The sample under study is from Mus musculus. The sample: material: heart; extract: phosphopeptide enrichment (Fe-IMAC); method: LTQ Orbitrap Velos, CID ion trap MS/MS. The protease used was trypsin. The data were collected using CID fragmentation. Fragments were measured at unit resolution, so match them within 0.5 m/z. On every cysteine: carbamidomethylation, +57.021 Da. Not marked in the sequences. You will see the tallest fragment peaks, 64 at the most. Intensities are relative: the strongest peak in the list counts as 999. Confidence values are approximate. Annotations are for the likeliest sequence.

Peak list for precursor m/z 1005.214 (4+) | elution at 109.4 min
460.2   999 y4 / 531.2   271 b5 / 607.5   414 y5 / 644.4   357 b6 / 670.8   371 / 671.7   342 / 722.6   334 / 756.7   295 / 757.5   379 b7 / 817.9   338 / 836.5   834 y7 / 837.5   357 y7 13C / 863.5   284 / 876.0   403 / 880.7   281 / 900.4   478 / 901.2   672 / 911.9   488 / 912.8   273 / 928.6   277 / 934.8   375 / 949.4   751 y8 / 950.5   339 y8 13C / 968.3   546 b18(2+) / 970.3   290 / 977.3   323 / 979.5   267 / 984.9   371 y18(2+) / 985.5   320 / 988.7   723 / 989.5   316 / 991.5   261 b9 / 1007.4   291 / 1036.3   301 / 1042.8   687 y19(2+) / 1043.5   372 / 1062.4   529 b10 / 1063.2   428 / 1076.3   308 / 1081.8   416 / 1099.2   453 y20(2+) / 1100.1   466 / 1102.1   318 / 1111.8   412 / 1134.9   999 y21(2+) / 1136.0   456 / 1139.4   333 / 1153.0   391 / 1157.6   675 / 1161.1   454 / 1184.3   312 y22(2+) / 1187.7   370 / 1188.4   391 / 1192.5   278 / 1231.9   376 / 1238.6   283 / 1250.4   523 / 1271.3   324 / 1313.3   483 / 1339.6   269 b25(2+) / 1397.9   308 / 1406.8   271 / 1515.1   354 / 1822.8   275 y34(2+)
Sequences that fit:
1. (fo)-DCAGVILYAAECATQVALDGIQCLGGNGYINDFPMGR (prob. 0.80)
2. none of these (prob. 0.20)
Measured neutral mass: 4016.827 Da